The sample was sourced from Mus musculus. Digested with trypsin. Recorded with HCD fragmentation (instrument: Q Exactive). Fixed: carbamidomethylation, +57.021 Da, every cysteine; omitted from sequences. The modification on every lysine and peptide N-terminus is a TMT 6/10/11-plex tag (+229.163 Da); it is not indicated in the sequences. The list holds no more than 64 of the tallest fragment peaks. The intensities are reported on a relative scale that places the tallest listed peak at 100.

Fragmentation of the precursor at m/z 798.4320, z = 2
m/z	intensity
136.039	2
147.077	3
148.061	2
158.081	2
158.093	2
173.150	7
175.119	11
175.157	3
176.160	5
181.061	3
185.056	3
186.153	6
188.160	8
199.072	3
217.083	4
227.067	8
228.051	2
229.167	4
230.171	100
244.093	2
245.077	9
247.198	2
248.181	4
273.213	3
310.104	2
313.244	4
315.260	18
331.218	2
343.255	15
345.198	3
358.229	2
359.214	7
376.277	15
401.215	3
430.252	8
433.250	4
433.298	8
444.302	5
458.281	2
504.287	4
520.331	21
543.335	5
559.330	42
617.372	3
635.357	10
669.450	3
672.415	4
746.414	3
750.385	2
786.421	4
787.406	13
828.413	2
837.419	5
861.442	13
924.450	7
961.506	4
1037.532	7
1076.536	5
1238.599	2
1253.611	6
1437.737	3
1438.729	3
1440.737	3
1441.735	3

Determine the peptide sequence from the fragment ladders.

The precursor's neutral mass is 1594.849 Da, given m/z 798.4320 and charge 2+.

y ladder (C-terminus first), start = water + proton (19.018):
y1 376.277: +357.259 = K(+229.16)
y2 433.298: +57.021 = G
y3 520.331: +87.033 = S
y4 635.357: +115.026 = D
y5 750.385: +115.028 = D
y6 837.419: +87.034 = S
y7 924.450: +87.031 = S
y8 1037.532: +113.082 = L/I
y10 1253.611: +216.079 = tentatively D + T, or E + S, order unknown
Subtracting the last y ion from MH+: 342.25 = L/I with the terminal +229.16

Here is the b series, read from the N-terminus and starting from a proton (1.007):
b1 343.255: +342.248 = L/I with the terminal +229.16
b2 444.302: +101.047 = T
b3 559.330: +115.028 = perhaps D
b4 672.415: +113.085 = L/I
b? 961.506: +289.091 = tentatively C(+57.02) + E, order unknown
b? 1076.536: +115.030 = D
Final b -> MH+ less water: 501.31 = a stretch that the mass alone does not identify

From these steps alone: LT<gap 115.028>LSSDDSGK. L stands for leucine or isoleucine, which have the same mass.

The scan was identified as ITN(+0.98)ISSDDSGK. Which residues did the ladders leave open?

115.028 = N(+0.98) (calculated 115.027)
Its calculated mass is 1594.846 Da, and the precursor gives 1594.849.

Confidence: 0.99
Identified fragments:
376.277,y1
433.298,y2
520.331,y3
635.357,y4
750.385,y5
837.419,y6
924.450,y7
1037.532,y8
1253.611,y10
343.255,b1
444.302,b2
559.330,b3
672.415,b4
961.506,b7
1076.536,b8
315.260,a1
230.171,tag ion